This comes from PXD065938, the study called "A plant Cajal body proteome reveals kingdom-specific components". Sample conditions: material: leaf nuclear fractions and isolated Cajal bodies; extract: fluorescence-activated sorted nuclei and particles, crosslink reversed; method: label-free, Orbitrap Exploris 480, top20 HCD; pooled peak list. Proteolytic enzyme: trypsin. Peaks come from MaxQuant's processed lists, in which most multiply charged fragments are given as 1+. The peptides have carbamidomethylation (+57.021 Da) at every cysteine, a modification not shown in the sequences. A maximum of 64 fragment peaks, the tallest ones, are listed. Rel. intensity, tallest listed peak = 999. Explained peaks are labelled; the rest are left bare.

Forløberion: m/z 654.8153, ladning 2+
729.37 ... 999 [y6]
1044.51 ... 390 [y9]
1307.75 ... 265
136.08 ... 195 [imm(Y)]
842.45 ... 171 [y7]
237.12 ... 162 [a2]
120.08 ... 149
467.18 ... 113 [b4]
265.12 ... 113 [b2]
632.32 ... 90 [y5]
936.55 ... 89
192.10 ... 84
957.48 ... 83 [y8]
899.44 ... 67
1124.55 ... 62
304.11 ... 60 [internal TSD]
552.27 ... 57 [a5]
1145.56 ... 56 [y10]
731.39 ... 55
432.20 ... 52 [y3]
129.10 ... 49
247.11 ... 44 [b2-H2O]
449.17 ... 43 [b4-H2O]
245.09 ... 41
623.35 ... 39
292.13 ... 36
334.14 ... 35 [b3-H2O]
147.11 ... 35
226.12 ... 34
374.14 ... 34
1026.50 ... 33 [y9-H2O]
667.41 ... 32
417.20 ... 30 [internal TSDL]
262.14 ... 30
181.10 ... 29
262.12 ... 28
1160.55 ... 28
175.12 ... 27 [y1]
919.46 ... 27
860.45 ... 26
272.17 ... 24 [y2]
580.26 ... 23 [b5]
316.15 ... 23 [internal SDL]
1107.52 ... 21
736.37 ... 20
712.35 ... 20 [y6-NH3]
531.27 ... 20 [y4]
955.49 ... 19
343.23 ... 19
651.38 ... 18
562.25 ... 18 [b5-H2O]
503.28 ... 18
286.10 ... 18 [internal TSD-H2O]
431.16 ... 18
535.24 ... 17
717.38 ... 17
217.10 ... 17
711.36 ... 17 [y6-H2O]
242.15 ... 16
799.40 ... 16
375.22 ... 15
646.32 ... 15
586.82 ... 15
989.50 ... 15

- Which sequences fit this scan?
  YTSDLPTVCPR (99%)

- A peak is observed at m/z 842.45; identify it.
  The ion y7 accounts for m/z 842.45: the last 7 residues (LPTVCPR), charge 1+.